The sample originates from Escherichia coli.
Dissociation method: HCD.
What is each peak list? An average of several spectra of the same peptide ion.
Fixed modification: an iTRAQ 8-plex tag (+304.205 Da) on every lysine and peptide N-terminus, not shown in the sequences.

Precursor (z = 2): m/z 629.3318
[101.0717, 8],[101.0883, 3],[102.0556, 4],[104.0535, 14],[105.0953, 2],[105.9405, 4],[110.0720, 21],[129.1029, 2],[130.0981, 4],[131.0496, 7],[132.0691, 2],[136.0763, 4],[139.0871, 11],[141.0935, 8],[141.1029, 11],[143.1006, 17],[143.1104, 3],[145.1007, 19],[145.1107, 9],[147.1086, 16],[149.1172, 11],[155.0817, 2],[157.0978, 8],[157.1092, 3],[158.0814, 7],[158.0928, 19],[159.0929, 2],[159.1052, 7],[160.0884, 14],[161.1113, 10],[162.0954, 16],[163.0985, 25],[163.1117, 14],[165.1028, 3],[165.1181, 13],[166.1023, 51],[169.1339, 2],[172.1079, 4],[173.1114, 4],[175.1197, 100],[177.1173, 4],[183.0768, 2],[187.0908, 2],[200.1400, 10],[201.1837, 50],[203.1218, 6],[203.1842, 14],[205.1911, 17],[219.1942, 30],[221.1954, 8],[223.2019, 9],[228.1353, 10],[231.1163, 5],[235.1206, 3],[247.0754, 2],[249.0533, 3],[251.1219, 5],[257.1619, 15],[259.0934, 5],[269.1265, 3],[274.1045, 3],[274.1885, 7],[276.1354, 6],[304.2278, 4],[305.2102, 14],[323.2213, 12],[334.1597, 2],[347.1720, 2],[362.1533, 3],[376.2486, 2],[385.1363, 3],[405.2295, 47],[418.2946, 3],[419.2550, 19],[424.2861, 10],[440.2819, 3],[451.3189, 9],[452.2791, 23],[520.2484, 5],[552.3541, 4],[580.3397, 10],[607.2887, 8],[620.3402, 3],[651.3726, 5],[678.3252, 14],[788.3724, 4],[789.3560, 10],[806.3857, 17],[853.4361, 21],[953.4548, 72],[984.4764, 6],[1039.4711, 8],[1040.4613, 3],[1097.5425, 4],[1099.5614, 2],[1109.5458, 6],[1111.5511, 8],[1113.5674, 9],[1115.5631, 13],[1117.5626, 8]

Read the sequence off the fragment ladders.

The uncharged mass of the precursor at m/z 629.3318 (2+) is 1256.649 Da.

Stepping through the y ions from the C-terminus, beginning from water plus a proton (19.018):
y1 175.1197: +156.1019 = R
y2 274.1885: +99.0688 = V
y3 405.2295: +131.0410 = M
y4 520.2484: +115.0189 = D
y5 607.2887: +87.0403 = S
y6 678.3252: +71.0365 = A
y7 806.3857: +128.0605 = Q
MH+ - last y ion: 451.27 = F with the terminal +304.21

b-ion series, N-terminus onward, starting at 1.007 (a proton):
b1 452.2791: +451.2718 = F with the terminal +304.21
b2 580.3397: +128.0606 = Q
b3 651.3726: +71.0329 = A
b5 853.4361: +202.0635 = tentatively A + M, or C + V, or D + S, order unknown
b6 984.4764: +131.0403 = M
From the last b ion to the whole peptide (MH+, less water): 255.17 = tentatively R + V, order unknown

Matched to FQASDMVR, 1256.649 Da calc.

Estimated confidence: high, 99%
Fragment annotation: imm(Q) at 101.0717, imm(M) at 104.0535, y(1)-18 at 157.1092, y(1)-17 at 158.0928, y(1)-17+i at 159.0929, y(1) at 175.1197, y(2)-17 at 257.1619, ASD internal at 274.1045, y(2) at 274.1885, intact tag at 305.2102, y(3) at 405.2295, a(1) at 424.2861, b(1) at 452.2791, y(4) at 520.2484, a(2) at 552.3541, b(2) at 580.3397, y(5) at 607.2887, b(3) at 651.3726, y(6) at 678.3252, y(7)-18 at 788.3724, y(7)-17 at 789.3560, y(7) at 806.3857, b(5) at 853.4361, b(6) at 984.4764